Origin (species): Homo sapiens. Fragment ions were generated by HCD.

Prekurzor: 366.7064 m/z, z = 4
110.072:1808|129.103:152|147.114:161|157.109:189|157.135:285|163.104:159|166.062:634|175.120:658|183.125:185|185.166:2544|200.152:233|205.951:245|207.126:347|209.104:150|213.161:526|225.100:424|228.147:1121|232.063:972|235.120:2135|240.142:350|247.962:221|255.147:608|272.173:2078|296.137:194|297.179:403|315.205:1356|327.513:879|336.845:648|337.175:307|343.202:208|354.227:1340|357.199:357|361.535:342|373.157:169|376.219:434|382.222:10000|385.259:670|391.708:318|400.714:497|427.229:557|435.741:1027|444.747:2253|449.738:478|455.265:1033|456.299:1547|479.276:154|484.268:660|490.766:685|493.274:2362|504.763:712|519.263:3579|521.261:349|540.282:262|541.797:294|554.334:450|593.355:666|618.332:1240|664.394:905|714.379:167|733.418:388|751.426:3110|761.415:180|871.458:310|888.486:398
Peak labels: y1+ +R (175.120), y2+ +P (272.173), y3+ +L (385.259), y4+ +A (456.299), y5+ +H (593.355), y5++ (297.179), y6+ +A (664.394), y7+ +S (751.426), y7++ (376.219), y8+ +H (888.486), y8++ (444.747), y9++ +P (493.274), y10++ +P (541.797), y10+++ (361.535), b2+ +RA (228.147), b3++ +P (163.104), b4+ +G (382.222), b5+ +P (479.276), b5++ (240.142), b7++ +PH (357.199), b8++ +S (400.714), b9+ +A (871.458), b10++ +H (504.763), b10+++ (336.845), b11++ +A (540.282), y1-H2O+ (157.109), y2-NH3+ (255.147), y7-H2O+ (733.418), y8-H2O++ (435.741), y9-H2O++ (484.268), b8-H2O++ (391.708), b9-H2O++ (427.229), a2+ (200.152), a4+ (354.227), PH-CO internal (207.126), AH internal (209.104), HS internal (225.100), PH internal (235.120), HSA internal (296.137), Imm-H (110.072)
Candidate peptides:
1. RAPGPPHSAHALPR, probability 99%
Formula: C64H102N24O16; Calculated monoisotopic mass: 1462.7906 Da; Precursor error: +4.0 ppm; Matched intensity: 71%; Bonds covered: 12 of 13